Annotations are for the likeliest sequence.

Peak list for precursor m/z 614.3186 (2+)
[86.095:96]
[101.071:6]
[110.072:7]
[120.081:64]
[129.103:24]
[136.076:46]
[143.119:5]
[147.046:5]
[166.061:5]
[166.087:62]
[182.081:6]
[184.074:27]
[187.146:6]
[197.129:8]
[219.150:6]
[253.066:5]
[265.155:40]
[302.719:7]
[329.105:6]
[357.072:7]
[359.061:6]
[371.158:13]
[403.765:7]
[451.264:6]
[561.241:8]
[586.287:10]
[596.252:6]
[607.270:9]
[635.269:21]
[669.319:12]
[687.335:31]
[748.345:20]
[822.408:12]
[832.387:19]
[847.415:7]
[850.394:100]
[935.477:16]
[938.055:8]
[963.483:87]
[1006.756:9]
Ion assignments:
- 166.087: y1 +F
- 265.155: y2 +V
- 586.287: b6
- 687.335: b7 +T
- 850.394: b8 +Y
- 963.483: b9 +I
- 669.319: b7-H2O
- 832.387: b8-H2O
- 371.158: internal-PASD
- 635.269: internal-PASDTY
- 86.095: imm L/I
- 120.081: imm F
- 136.076: imm Y
Likeliest peptide: KSPASDTYIVF, firm, 99%
PTMs: none
Monoisotopic mass: 1226.6183 Da
Precursor error: +3.5 ppm
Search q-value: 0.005
Protein match: Nascent polypeptide-associated complex subunit alpha (NACA, Q13765)
Protein positions: 113-123
Stretches of unproven order: K1-D6

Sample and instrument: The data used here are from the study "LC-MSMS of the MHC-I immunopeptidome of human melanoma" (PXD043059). Species sampled: Homo sapiens. Experimental condition: extract: MHC class I immunoprecipitated peptides. No protease step here; the peptides were measured undigested. The peptides were measured on orbitrap.